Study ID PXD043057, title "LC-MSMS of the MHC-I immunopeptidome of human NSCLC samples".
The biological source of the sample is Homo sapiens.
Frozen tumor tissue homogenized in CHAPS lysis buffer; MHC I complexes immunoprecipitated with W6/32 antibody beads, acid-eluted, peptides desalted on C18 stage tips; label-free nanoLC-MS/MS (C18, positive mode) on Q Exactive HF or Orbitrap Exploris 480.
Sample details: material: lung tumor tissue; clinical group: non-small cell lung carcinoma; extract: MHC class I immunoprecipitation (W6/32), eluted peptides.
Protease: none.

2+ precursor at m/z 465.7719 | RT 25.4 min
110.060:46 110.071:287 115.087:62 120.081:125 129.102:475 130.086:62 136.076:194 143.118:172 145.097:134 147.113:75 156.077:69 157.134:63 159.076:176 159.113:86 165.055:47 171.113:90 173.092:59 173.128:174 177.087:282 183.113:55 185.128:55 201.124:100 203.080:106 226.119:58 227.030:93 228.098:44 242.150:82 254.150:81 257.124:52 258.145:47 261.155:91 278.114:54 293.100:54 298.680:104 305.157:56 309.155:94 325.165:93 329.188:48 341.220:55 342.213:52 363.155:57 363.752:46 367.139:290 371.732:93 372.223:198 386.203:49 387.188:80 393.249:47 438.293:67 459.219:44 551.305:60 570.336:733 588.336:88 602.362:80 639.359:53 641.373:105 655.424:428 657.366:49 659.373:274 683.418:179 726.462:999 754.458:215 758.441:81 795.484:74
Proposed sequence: GLRKDLASA
Match probability: 0.95
Also possible: none in contention
Modified residues: none
Intensity explained: 40%
Bond coverage: 4 of 8
Protein: Tyrosine-protein kinase JAK3 (JAK3, P52333)
Position in protein: 119-127
Protein's organism: Homo sapiens
Fragment ions: y2 (177.087) | b2 (171.113) | b5 (570.336) | b6 (683.418) | b6++ (342.213) | b7 (754.458) | y2-H2O (159.076) | a2 (143.118) | a6 (655.424) | a7 (726.462) | internal DLAS (387.188)